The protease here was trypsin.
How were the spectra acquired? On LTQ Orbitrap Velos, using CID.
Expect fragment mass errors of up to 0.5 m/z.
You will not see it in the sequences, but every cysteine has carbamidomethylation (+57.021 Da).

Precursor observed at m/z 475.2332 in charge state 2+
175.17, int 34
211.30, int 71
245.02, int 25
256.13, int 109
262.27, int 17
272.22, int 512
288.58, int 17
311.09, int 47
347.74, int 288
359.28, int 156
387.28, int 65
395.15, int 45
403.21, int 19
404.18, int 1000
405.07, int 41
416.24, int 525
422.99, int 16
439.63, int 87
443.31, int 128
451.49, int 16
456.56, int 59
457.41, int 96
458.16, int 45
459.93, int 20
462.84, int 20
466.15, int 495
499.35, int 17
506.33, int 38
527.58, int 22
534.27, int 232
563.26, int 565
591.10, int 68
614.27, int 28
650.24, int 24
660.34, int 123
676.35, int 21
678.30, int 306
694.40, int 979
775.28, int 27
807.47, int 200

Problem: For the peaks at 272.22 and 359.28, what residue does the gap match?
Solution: The difference is 87.06, which corresponds to serine (S), residue mass 87.03.

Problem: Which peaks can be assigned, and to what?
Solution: 175.17 is y1+ +R | 272.22 is y2+ +P | 359.28 is y3+ +S | 416.24 is y4+ +G | 563.26 is y5+ +M[Oxidation] | 694.40 is y6+ +M | 347.74 is y6++ | 807.47 is y7+ +I | 404.18 is y7++ | 439.63 is y8++ +A | 256.13 is b3+ +AAI | 387.28 is b4+ +M | 534.27 is b5+ +M[Oxidation] | 678.30 is b7+ +GS | 775.28 is b8+ +P | 676.35 is y6-H2O+ | 660.34 is b7-H2O+ | 506.33 is a5+ | 650.24 is a7+ | 466.15 is precursor-H2O++

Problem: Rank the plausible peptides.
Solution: AAIMM[Oxidation]GSPR
Conf.: high

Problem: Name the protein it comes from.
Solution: AB hydrolase-1 domain-containing protein (BN1708_009458, A0A0G4KHI2), residues 165 to 173 (other genes whose proteins hold it: 4).

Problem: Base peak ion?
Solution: Identity of m/z 404.18: y7++ - the last 7 residues (IMMGSPR), charge 2+.

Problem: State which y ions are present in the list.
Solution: y1, y2, y3, y4, y5, y6, y7 and y8.